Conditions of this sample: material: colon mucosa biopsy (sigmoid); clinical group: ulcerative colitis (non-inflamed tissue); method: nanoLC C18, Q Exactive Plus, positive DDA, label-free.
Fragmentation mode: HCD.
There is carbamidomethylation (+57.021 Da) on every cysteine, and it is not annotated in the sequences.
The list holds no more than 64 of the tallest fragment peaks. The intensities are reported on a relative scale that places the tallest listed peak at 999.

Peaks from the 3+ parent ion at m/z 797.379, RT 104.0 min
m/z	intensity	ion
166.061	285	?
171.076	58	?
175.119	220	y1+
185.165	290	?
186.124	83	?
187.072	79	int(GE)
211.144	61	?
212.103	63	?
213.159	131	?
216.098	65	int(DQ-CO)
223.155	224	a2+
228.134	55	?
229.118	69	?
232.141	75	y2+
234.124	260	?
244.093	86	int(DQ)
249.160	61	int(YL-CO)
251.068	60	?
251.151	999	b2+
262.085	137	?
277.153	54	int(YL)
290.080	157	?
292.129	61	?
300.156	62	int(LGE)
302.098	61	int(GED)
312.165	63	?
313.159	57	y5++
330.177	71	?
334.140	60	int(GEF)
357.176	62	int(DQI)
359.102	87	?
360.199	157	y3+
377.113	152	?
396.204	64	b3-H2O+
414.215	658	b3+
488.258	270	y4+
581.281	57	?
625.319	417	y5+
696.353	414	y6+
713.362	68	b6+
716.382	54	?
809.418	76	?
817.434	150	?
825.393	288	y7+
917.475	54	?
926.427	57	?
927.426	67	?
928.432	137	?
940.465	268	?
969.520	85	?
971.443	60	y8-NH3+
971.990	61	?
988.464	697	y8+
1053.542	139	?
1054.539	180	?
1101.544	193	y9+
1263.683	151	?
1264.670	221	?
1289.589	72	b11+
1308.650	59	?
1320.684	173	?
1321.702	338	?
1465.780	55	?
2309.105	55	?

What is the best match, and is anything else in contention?
LHYLGEFGEDQIYEAHQQGR
Confidence: 99%

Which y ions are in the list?
y1, y2, y3, y4, y5, y6, y7, y8 and y9.

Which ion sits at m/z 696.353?
That peak, m/z 696.353, is y6+: the last 6 residues (AHQQGR), charge 1+.

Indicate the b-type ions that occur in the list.
b2, b3, b6 and b11.

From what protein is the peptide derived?
Marginal zone B- and B1-cell-specific protein (MZB1, Q8WU39), residues 144 to 163.